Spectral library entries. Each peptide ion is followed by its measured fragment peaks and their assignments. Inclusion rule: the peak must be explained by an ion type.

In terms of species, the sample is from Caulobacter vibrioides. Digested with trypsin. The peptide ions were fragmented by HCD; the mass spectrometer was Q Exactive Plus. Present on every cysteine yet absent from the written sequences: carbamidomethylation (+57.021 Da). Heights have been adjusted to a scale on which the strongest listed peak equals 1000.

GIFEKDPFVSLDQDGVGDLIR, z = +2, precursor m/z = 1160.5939
171.11	44 "b2+"
175.12	131 "y1+"
240.13	147 "internal EK-H2O"
244.13	38 "internal KD"
258.15	47 "internal EK"
277.12	199 "internal FE"
318.18	236 "b3+"
373.17	40 "internal EKD"
401.28	250 "y3+"
405.21	51 "internal FEK"
447.22	114 "b4+"
520.24	138 "internal FEKD"
672.33	50 "b6-H2O+"
690.35	509 "b6+"
729.42	405 "y7+"
972.51	234 "y9+"
1033.54	165 "b9+"
1087.54	147 "y10+"
1200.63	63 "y11+"
1287.65	421 "y12+"
1386.72	123 "y13+"
1630.84	1000 "y15+"
1745.87	314 "y16+"
Probability correct: 0.99

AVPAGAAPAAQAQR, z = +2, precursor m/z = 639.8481
129.07	27 "internal AG"
141.10	233 "internal PA-CO"
143.12	130 "a2+"
169.10	315 "internal PA"
171.11	32 "b2+"
175.12	32 "y1+"
226.12	223 "internal PAG"
240.13	27 "internal AAP"
271.14	44 "internal AAQ"
297.16	386 "internal PAGA"
368.19	392 "internal PAAQ"
371.20	45 "y7++"
439.23	40 "internal PAAQA"
502.28	29 "y4+"
554.80	296 "y12++"
741.40	1000 "y7+"
812.43	267 "y8+"
883.47	94 "y9+"
940.50	326 "y10+"
1011.54	197 "y11+"
1108.58	86 "y12+"
Probability correct: 0.99

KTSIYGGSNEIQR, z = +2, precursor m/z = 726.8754
136.08	203 "immonium Y"
175.12	148 "y1+"
718.37	143 "p-NH3++"
803.39	141 "y7+"
860.42	790 "y8+"
1023.49	1000 "y9+"
1136.57	157 "y10+"
1223.59	598 "y11+"
1324.63	361 "y12+"
Probability correct: 0.99

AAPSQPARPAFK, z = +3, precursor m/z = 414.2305
101.07	370 "immonium Q"
112.09	21 "immonium R-NH3"
115.09	1000 "a2+"
120.08	377 "immonium F"
129.10	392 "y1-H2O+"
130.09	169 "y1-NH3+"
143.08	586 "b2+"
147.11	299 "y1+"
294.18	82 "y2+"
295.14	326 "internal PSQ-H2O"
313.15	32 "internal PSQ"
325.20	58 "internal PAR"
366.87	556 "y10+++"
393.74	415 "y7++"
449.25	240 "y8-NH3++"
462.27	63 "y4+"
501.28	212 "y9++"
549.81	162 "y10++"
640.35	75 "internal PARPAF"
786.46	811 "y7+"
914.52	62 "y8+"
1001.55	136 "y9+"
Probability correct: 0.99

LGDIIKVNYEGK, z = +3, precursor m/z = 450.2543
102.06	60 "immonium E"
129.10	1000 "y1-H2O+"
130.09	158 "y1-NH3+"
136.08	129 "immonium Y"
143.12	230 "a2+"
147.11	184 "y1+"
171.11	279 "b2+"
173.06	34 "internal GD"
186.12	111 "y2-H2O+"
187.11	26 "y2-NH3+"
199.18	100 "internal II-CO"
201.12	587 "internal DI-CO"
204.13	542 "y2+"
214.12	63 "internal VN"
227.18	31 "internal II"
229.12	188 "internal DI"
242.19	124 "internal IK"
258.14	135 "a3+"
278.11	29 "internal NY"
286.14	575 "b3+"
293.11	24 "internal YE"
315.17	83 "y3-H2O+"
333.18	77 "y3+"
350.13	23 "internal YEG"
371.23	99 "a4+"
377.18	18 "internal VNY"
399.22	72 "b4+"
407.16	65 "internal NYE"
410.71	30 "y7-NH3++"
419.23	157 "y7++"
475.77	99 "y8++"
496.24	99 "y4+"
506.23	23 "internal VNYE"
532.31	62 "y9++"
589.82	89 "y10++"
593.25	24 "y5-NH3+"
609.83	24 "y11-NH3++"
610.28	198 "y5+"
618.34	225 "y11++"
709.35	447 "y6+"
819.43	27 "y7-H2O+"
837.45	542 "y7+"
933.50	22 "y8-NH3+"
950.53	225 "y8+"
Probability correct: 0.99